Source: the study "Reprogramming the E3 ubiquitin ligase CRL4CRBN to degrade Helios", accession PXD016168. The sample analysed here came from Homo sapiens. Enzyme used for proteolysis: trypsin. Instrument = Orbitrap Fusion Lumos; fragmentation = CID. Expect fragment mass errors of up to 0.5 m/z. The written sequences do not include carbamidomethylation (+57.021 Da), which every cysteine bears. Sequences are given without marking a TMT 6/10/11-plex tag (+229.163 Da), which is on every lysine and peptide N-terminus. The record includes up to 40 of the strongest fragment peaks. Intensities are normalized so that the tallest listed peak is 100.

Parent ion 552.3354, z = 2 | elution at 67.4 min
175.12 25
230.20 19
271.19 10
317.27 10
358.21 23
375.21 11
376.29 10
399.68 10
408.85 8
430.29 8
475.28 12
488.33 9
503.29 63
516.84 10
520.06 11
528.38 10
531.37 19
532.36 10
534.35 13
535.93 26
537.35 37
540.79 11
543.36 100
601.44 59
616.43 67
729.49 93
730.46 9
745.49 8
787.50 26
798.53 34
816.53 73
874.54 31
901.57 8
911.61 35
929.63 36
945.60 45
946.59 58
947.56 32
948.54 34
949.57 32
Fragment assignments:
175.12  y(1)
375.21  y(3)
488.33  y(4)
601.44  y(5)
730.46  y(6)
787.50  y(7)
317.27  b(1)
503.29  b(3)
616.43  b(4)
729.49  b(5)
816.53  b(6)
929.63  b(7)
271.19  y(2)-NH3
358.21  y(3)-NH3
798.53  b(6)-H2O
911.61  b(7)-H2O
475.28  a(3)
901.57  a(7)
543.36  p-H2O^2
ID: SGELISLR
Estimated probability: 0.99
Modifications: only the fixed ones; Calculated monoisotopic mass: 1102.6549 Da; Precursor mass error: +1.2 ppm; Explained intensity: 61%; Cleavages seen: 7 of 7; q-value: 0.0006; Source protein: Sperm-associated antigen 5 (SPAG5, Q96R06); Protein positions: 1062-1069; Neutral mass: 1102.656 Da; Stretches of unproven order: none